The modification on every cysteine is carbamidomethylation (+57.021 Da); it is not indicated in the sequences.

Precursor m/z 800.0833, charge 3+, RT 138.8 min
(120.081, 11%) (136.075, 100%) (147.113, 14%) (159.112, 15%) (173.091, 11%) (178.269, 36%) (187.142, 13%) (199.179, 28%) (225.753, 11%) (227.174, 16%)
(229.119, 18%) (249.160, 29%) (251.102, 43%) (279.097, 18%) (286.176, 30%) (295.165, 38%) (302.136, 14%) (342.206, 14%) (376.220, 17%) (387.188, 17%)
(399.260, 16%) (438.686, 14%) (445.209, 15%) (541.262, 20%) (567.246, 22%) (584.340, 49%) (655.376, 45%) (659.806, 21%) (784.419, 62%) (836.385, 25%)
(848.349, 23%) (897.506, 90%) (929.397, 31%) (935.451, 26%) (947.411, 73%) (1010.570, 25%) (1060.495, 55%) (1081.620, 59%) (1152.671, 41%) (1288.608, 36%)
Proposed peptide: SVDPAANPYM[Oxidation]ALAAILEAGLD[Dehydrated]GIK (less likely)
Peak assignments:
* 136.075 = immonium Y
* 897.506 = y_9
* 784.419 = y_8
* 1081.620 = y_11
* 584.340 = y_6
* 655.376 = y_7
* 1152.671 = y_12
* 199.179 = int IL-CO
* 1010.570 = y_10
* 541.262 = b_6
* 227.174 = int IL
* 159.112 = y_3^2
* 147.113 = y_1
* 302.136 = b_3

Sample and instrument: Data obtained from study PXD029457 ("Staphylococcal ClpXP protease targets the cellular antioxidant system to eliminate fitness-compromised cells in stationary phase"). The sample was obtained from Staphylococcus aureus. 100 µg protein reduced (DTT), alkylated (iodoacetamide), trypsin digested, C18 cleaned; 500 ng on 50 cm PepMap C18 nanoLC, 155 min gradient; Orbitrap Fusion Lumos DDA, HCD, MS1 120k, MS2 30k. The proteins underwent trypsin digestion. MS instrument: Orbitrap Fusion Lumos.